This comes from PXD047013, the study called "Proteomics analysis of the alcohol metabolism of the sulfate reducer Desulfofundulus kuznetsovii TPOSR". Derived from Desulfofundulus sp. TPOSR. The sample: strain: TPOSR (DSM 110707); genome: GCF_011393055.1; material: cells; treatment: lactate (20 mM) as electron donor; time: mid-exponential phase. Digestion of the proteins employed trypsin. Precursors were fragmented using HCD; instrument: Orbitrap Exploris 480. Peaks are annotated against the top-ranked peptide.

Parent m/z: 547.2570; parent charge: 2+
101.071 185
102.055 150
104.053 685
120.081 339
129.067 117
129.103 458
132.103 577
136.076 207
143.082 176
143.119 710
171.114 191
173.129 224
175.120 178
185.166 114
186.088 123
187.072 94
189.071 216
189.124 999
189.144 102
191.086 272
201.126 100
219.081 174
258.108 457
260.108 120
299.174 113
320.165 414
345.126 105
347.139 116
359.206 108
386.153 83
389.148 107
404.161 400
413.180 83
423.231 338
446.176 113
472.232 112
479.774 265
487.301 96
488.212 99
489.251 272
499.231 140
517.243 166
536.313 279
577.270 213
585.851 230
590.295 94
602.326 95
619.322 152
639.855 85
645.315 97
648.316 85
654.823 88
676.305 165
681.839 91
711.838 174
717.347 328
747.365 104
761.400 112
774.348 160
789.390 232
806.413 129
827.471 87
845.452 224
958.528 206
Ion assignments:
101.071 immonium Q
102.055 immonium E
104.053 immonium M
132.103 y1
171.114 y2-H2O
189.124 y2
191.086 a2
219.081 b2
258.108 int(AGE)
299.174 int(QGI)
320.165 y3
347.139 b3
386.153 b4-H2O
389.148 int(AGEM)
404.161 b4
488.212 y5-H2O
489.251 a5
499.231 b5-H2O
517.243 b5
577.270 y6
645.315 b7
747.365 y8
774.348 b8
Interpretation: SMQGIAGEMGL [0.99]
Formula: C44H76N12O16S2
Calculated monoisotopic mass: 1092.4944 Da
Matched intensity: 46%
Bonds covered: 8 of 10
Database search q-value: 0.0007
Neutral mass: 1092.499 Da
Order not fixed by the main ion series: S1-M2, A6-G7